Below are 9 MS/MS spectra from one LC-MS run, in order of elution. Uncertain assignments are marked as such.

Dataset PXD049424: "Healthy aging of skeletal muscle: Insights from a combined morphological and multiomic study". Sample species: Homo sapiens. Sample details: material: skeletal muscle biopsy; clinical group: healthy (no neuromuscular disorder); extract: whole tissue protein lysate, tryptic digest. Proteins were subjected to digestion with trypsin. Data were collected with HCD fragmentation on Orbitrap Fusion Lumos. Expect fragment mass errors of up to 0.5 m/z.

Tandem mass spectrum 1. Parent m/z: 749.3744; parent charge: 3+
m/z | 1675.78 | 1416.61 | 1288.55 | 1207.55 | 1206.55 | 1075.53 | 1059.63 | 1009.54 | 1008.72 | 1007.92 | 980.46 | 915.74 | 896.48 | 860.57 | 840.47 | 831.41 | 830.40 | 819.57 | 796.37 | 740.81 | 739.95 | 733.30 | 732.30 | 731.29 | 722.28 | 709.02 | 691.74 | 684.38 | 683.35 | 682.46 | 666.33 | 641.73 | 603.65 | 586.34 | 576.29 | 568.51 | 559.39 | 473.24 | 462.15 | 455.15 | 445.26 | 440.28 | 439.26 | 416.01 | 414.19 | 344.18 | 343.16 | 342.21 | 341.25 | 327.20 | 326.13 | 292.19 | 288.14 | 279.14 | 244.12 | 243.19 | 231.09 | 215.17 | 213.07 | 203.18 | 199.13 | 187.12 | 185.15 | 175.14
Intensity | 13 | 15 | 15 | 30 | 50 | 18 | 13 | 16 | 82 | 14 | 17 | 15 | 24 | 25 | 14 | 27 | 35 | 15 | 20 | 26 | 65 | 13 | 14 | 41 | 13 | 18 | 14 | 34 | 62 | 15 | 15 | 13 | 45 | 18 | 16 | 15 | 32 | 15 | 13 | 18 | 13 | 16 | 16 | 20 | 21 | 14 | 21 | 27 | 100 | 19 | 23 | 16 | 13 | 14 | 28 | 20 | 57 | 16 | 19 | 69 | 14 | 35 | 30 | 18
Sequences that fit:
1. TEGGATLTVKDDQ[+0.9840]VFPMNPPK | probable
Precursor mass error: +3.4 ppm | Intensity explained: 43% | Residues whose order the peaks leave open: T1-E2, G4-T8, V9-K10, D11-F15, P20-K21
What each peak is:
m/z 203.18: a2
m/z 213.07: b2-H2O
m/z 231.09: b2
m/z 244.12: y2
m/z 288.14: b3
m/z 341.25: y3
m/z 455.15: y4
m/z 586.34: y5
m/z 666.33: y6-NH3
m/z 683.35: y6
m/z 684.38: y6+i
m/z 709.02: y12²⁺ or b14²⁺
m/z 731.29: b8
m/z 732.30: b8+i
m/z 830.40: y7 or b9
m/z 896.48: b17²⁺
m/z 980.46: y18²⁺
m/z 1008.72: y19²⁺
m/z 1288.55: y11
m/z 1416.61: y12 or b14

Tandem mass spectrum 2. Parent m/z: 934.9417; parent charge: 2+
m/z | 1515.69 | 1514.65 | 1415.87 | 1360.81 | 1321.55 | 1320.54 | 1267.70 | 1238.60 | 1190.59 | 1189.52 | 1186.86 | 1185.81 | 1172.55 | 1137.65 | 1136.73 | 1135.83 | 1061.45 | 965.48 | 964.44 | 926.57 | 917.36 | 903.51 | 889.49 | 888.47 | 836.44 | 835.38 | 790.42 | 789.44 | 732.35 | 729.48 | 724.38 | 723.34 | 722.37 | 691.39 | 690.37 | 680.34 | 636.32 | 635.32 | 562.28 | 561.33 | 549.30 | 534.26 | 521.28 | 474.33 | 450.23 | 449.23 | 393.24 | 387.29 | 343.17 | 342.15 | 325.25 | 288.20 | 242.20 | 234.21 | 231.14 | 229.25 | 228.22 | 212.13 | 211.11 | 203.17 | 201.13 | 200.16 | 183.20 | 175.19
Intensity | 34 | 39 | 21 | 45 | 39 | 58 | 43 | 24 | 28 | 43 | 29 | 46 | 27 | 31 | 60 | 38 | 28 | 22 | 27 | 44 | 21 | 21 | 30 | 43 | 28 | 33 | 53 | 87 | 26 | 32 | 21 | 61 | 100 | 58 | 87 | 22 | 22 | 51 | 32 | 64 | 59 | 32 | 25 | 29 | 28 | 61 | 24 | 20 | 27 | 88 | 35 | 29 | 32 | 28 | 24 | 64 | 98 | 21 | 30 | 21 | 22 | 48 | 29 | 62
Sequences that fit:
1. [+27.9949]-NVLGHMQQGGSPTPFDR | uncertain
What each peak is:
m/z 175.19: y1
m/z 242.20: b2
m/z 521.28: a5
m/z 534.26: y4
m/z 549.30: b5
m/z 635.32: y5
m/z 636.32: y5+i
m/z 680.34: b6
m/z 729.48: y13²⁺
m/z 732.35: y6
m/z 1061.45: y10
m/z 1172.55: y11-NH3
m/z 1189.52: y11
m/z 1190.59: y11+i
m/z 1320.54: y12
m/z 1321.55: y12+i
m/z 1514.65: y14
m/z 1515.69: y14+i

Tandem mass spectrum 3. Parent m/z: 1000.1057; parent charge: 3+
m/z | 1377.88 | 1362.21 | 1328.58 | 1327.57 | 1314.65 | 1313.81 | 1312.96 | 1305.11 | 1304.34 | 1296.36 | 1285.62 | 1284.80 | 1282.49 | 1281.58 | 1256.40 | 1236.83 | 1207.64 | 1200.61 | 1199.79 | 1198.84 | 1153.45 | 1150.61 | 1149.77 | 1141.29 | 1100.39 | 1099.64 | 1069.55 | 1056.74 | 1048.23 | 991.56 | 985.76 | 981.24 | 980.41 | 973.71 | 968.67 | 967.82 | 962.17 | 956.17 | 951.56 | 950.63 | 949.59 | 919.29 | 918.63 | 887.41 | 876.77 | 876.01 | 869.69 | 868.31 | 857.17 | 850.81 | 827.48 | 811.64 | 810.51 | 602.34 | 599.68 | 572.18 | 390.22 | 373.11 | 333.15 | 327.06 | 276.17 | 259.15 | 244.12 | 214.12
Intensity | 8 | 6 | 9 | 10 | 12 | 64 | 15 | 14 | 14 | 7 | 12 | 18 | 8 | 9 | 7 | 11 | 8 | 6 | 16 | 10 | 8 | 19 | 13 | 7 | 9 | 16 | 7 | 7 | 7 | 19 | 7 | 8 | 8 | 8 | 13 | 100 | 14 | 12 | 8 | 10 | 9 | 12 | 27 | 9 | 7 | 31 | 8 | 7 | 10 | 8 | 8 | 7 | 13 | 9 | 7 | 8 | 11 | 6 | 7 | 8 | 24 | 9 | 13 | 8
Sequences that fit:
1. FKGPGDTSNFDDYEEEEIRVS[+79.9663]INEK | probable
Precursor mass error: +1.2 ppm | Intensity explained: 46% | Residues whose order the peaks leave open: F1-G3, P4-G5, T7-N9, F10-D12, Y13-I22, N23-K25
What each peak is:
m/z 244.12: b5²⁺
m/z 259.15: b2-NH3 or y2-NH3
m/z 276.17: y2 or b2
m/z 333.15: b3
m/z 373.11: y3-NH3
m/z 390.22: y3
m/z 572.18: y5-H3PO4
m/z 602.34: b6
m/z 810.51: y13-H3PO4²⁺
m/z 827.48: y7-H3PO4
m/z 868.31: y14-H3PO4²⁺
m/z 876.01: b23-H3PO4³⁺ or y23-H3PO4³⁺
m/z 887.41: b9-NH3
m/z 967.82: parent-H3PO4³⁺
m/z 1048.23: y16²⁺
m/z 1069.55: y9-H3PO4
m/z 1099.64: y18-H3PO4²⁺
m/z 1198.84: y19²⁺ or y10-H3PO4
m/z 1207.64: y20-H3PO4²⁺
m/z 1281.58: b12
m/z 1282.49: b12+i
m/z 1284.80: y22-H3PO4²⁺ or y21²⁺
m/z 1312.96: b23-H3PO4²⁺ or y23-H3PO4²⁺
m/z 1327.57: y11-H3PO4
m/z 1328.58: y11-H3PO4+i
m/z 1377.88: b24-H3PO4²⁺

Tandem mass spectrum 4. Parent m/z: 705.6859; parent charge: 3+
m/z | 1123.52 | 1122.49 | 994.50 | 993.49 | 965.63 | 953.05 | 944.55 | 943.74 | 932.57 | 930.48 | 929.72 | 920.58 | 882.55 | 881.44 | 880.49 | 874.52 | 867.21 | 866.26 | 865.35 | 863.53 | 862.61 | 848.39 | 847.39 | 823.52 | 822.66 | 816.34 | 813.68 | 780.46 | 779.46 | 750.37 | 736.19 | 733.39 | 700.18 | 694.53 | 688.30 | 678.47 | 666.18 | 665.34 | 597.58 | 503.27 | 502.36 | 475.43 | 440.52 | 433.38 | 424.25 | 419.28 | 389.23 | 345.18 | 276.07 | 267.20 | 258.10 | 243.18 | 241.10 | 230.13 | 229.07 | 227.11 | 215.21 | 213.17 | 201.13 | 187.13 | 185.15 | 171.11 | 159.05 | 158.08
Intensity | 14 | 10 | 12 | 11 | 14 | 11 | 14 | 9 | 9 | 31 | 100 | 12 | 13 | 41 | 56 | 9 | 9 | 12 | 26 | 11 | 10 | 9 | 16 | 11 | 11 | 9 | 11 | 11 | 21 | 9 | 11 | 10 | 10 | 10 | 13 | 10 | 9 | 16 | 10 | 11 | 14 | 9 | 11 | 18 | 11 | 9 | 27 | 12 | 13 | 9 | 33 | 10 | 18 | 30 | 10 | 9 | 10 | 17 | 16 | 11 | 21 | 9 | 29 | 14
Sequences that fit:
1. WAPPKDDGGSE[-18.0106]ITNYILEK | uncertain
2. WAPPKDD[-18.0106]GGSEITNYILEK | outside chance
3. WAPPKDDGGS[-18.0106]EITNYILEK | outside chance
4. WAPPKDDGGSEIT[-18.0106]NYILEK | outside chance
The fragments leave the site open.
What each peak is for the first candidate:
m/z 159.05: W immonium
m/z 230.13: a2
m/z 258.10: b2
m/z 276.07: y2
m/z 389.23: y3
m/z 424.25: a4
m/z 502.36: y4
m/z 665.34: y5
m/z 666.18: y5+i
m/z 779.46: y6
m/z 780.46: y6+i
m/z 880.49: y7
m/z 881.44: y7+i
m/z 920.58: b17²⁺ or y17-H2O²⁺
m/z 929.72: y17²⁺
m/z 993.49: y8
m/z 1122.49: b11

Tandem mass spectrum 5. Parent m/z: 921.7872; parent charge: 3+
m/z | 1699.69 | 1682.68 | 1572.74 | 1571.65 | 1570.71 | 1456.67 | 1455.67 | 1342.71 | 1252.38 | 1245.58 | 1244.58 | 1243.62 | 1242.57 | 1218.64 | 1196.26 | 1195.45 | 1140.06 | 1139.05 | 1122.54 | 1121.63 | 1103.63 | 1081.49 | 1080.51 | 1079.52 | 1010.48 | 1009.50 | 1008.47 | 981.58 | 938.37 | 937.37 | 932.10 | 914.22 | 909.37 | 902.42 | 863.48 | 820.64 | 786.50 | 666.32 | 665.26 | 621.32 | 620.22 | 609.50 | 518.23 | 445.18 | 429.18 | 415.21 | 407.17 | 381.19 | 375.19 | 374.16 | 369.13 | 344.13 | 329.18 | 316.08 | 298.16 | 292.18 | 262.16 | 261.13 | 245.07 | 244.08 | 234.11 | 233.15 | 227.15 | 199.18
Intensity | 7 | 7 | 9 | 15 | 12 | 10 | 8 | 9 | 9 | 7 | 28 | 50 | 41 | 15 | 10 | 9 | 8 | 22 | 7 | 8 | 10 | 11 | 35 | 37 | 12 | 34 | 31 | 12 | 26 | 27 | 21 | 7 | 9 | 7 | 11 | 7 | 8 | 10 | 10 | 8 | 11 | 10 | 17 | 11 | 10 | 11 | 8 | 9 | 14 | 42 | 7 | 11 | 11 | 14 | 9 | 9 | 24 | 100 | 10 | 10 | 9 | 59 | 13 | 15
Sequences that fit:
1. LFLLADEVYQDNVYAAGSQ[+0.9840]FHSFK | uncertain
2. LFLLADEVYQDN[+0.9840]VYAAGSQFHSFK | outside chance
The fragments leave the site open.
What each peak is for the first candidate:
m/z 233.15: a2
m/z 244.08: b2-NH3 or b4²⁺
m/z 261.13: b2
m/z 374.16: b3
m/z 375.19: b3+i
m/z 381.19: y3
m/z 518.23: y4
m/z 665.26: y5
m/z 786.50: y14²⁺
m/z 932.10: y16²⁺
m/z 938.37: y8
m/z 981.58: y17²⁺
m/z 1009.50: y9
m/z 1010.48: y9+i
m/z 1080.51: y10
m/z 1081.49: y10+i
m/z 1103.63: y19²⁺
m/z 1139.05: y20²⁺
m/z 1195.45: y21²⁺
m/z 1243.62: y11
m/z 1244.58: y11+i
m/z 1252.38: y22²⁺
m/z 1342.71: y12
m/z 1456.67: y13
m/z 1571.65: y14
m/z 1572.74: y14+i
m/z 1682.68: y15-NH3
m/z 1699.69: y15

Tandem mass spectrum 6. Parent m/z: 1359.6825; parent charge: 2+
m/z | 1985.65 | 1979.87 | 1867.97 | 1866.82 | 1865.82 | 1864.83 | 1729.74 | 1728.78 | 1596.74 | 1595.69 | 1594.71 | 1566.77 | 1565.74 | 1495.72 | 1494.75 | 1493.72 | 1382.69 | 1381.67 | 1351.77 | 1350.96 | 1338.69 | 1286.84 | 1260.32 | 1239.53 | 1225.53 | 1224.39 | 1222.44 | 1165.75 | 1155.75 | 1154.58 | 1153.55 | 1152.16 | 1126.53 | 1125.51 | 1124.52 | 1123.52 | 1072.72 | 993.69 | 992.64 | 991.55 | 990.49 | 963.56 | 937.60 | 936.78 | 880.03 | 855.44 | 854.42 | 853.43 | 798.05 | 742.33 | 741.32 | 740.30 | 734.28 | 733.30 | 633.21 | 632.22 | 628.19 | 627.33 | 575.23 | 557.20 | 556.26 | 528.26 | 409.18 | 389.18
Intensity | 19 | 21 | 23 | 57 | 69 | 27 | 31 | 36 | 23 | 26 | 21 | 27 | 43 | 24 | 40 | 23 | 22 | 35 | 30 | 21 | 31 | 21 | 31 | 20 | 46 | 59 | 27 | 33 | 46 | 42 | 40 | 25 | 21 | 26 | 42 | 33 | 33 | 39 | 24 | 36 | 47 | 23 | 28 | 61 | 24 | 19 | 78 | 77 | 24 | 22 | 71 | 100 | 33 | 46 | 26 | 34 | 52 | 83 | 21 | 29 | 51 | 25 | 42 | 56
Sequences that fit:
1. AEAHFALIHYAGVVDYN[+0.9840]ITGWLEK | favoured
What each peak is:
m/z 389.18: y3
m/z 409.18: b4
m/z 528.26: a5
m/z 556.26: b5
m/z 575.23: y4
m/z 627.33: b6
m/z 632.22: y5
m/z 733.30: y6
m/z 740.30: b7
m/z 798.05: b15²⁺
m/z 853.43: b8
m/z 990.49: b9
m/z 991.55: b9+i
m/z 993.69: b18²⁺
m/z 1072.72: b20²⁺
m/z 1124.52: y9
m/z 1153.55: b10
m/z 1155.75: y20²⁺
m/z 1165.75: b21²⁺
m/z 1222.44: y10-NH3 or b22²⁺
m/z 1224.39: y21²⁺ or b11
m/z 1239.53: y10
m/z 1286.84: b23²⁺
m/z 1338.69: y11
m/z 1350.96: parent-H2O²⁺
m/z 1494.75: y13
m/z 1495.72: y13+i
m/z 1565.74: y14
m/z 1566.77: y14+i
m/z 1594.71: b15
m/z 1728.78: y15
m/z 1729.74: y15+i
m/z 1865.82: y16
m/z 1866.82: y16+i

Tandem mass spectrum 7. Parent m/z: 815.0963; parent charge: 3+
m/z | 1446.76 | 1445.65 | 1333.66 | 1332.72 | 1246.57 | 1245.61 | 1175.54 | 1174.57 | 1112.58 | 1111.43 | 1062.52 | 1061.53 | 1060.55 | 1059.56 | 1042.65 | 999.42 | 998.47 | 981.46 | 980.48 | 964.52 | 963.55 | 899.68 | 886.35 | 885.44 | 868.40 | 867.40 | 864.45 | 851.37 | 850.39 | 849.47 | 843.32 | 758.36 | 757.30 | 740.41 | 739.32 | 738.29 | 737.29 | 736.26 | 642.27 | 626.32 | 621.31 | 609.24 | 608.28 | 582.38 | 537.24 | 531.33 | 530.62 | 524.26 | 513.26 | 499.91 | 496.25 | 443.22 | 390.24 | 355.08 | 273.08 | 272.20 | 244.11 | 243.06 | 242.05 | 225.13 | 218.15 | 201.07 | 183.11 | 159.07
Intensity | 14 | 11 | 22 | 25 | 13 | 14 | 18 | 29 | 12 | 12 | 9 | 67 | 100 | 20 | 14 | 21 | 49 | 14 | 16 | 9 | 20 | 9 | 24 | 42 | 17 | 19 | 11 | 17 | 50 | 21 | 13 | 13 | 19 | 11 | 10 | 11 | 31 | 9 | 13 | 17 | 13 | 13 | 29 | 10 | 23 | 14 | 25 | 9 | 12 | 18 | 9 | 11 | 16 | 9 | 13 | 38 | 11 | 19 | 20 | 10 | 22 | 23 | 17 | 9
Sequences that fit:
1. IQGTLEDQIISANPLLEAFGN[+0.9840]AK | secure
Precursor mass error: +1.2 ppm | Intensity explained: 67% | Residues whose order the peaks leave open: I1-Q2, G3-L5, G20-N21, A22-K23
What each peak is:
m/z 201.07: y2-NH3
m/z 218.15: y2
m/z 225.13: b2-NH3
m/z 242.05: b2
m/z 390.24: y4
m/z 496.25: b5-NH3
m/z 513.26: b5
m/z 537.24: y5
m/z 608.28: y6
m/z 609.24: y6+i
m/z 626.32: b12-H2O²⁺
m/z 642.27: b6
m/z 737.29: y7
m/z 738.29: y7+i
m/z 757.30: b7
m/z 850.39: y8
m/z 851.37: y8+i
m/z 867.40: b8-H2O
m/z 885.44: b8
m/z 886.35: b8+i
m/z 963.55: y9
m/z 964.52: y9+i
m/z 980.48: b9-H2O
m/z 998.47: b9
m/z 999.42: b9+i
m/z 1060.55: y10
m/z 1061.53: y10+i
m/z 1111.43: b10
m/z 1174.57: y11
m/z 1175.54: y11+i
m/z 1245.61: y12
m/z 1246.57: y12+i
m/z 1332.72: y13
m/z 1333.66: y13+i
m/z 1445.65: y14

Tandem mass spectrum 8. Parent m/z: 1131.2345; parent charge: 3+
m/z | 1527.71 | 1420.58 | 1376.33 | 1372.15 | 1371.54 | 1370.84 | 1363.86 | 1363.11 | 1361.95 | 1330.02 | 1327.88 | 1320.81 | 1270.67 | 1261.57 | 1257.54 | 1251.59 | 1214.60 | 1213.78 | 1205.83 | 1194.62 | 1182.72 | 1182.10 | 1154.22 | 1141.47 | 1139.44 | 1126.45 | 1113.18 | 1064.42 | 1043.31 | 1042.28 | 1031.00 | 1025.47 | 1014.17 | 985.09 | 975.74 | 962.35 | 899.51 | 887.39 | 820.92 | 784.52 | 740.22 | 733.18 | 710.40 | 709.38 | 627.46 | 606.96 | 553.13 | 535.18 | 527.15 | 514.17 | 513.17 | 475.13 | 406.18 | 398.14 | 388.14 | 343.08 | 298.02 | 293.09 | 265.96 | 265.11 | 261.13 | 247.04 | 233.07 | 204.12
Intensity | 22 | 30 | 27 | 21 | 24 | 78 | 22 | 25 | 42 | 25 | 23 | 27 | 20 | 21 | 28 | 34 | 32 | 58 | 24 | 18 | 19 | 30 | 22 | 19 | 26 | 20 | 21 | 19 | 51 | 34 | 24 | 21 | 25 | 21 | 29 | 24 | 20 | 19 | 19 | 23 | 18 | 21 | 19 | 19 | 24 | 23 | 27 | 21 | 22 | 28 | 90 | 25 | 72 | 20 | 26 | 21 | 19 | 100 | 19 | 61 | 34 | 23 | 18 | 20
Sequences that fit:
1. EYIFVSNIDNLGATVDLYILNHLM[+15.9949]NPPN[+0.9840]GK | probable
Precursor mass error: +0.3 ppm | Intensity explained: 44% | Residues whose order the peaks leave open: E1-Y2, S6-I8, D9-N10, A13-D16, Y18-I19, L20-H22, L23-N25, P26-N28, G29-K30
What each peak is:
m/z 204.12: y2
m/z 265.11: a2
m/z 293.09: b2
m/z 388.14: b3-H2O
m/z 398.14: y4-H2O
m/z 406.18: b3
m/z 513.17: y5
m/z 514.17: y5+i
m/z 535.18: b4-H2O
m/z 553.13: b4
m/z 733.18: y20³⁺
m/z 820.92: y14²⁺
m/z 887.39: y8
m/z 1014.17: y18²⁺
m/z 1042.28: y19²⁺
m/z 1064.42: b9-NH3
m/z 1213.78: y22²⁺
m/z 1251.59: y11
m/z 1370.84: y25²⁺
m/z 1420.58: y26²⁺
m/z 1527.71: y13

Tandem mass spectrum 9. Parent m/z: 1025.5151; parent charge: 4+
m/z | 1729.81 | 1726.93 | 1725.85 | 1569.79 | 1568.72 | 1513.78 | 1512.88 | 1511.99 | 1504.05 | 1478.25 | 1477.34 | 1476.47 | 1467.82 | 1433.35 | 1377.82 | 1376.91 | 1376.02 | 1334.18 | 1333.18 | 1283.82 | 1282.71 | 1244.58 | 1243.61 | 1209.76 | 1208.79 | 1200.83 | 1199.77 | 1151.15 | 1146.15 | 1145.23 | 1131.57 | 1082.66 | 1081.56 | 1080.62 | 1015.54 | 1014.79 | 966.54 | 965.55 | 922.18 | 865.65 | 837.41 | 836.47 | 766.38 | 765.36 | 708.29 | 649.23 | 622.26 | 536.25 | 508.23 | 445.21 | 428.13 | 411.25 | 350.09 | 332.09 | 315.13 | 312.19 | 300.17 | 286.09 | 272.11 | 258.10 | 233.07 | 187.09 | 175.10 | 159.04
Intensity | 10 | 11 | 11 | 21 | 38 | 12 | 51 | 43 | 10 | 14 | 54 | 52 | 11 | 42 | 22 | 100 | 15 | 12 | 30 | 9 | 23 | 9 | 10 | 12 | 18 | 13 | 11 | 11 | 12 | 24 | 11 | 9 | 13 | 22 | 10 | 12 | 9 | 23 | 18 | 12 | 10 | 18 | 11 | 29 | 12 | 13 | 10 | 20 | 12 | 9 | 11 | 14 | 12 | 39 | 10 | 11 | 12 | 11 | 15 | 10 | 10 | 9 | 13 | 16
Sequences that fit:
1. YSVWIGGSILASLSTFQQ[+0.9840]MWITKQEYDEAGPSIVHR | uncertain
2. YSVWIGGSILASLSTFQQMWITKQ[+0.9840]EYDEAGPSIVHR | outside chance
3. YSVWIGGSILASLSTFQ[+0.9840]QMWITKQEYDEAGPSIVHR | outside chance
The fragments leave the site open.
What each peak is for the first candidate:
m/z 159.04: W immonium
m/z 175.10: y1
m/z 233.07: b2-H2O
m/z 312.19: y2
m/z 332.09: b3-H2O
m/z 350.09: b3
m/z 411.25: y3
m/z 508.23: a4
m/z 536.25: b4
m/z 622.26: y11²⁺
m/z 649.23: b5
m/z 708.29: y6
m/z 765.36: y7
m/z 766.38: y7+i
m/z 836.47: y8
m/z 837.41: y8+i
m/z 865.65: y15²⁺
m/z 922.18: y16²⁺
m/z 965.55: y9
m/z 966.54: y9+i
m/z 1080.62: y10 or y18²⁺
m/z 1145.23: y19²⁺
m/z 1151.15: y31³⁺
m/z 1243.61: y11
m/z 1244.58: y11+i
m/z 1282.71: y21²⁺
m/z 1333.18: y22²⁺
m/z 1376.91: y23²⁺
m/z 1433.35: y24²⁺
m/z 1467.82: y25-H2O²⁺
m/z 1476.47: y25²⁺
m/z 1511.99: y26²⁺
m/z 1568.72: y27²⁺
m/z 1725.85: y31²⁺
m/z 1729.81: y15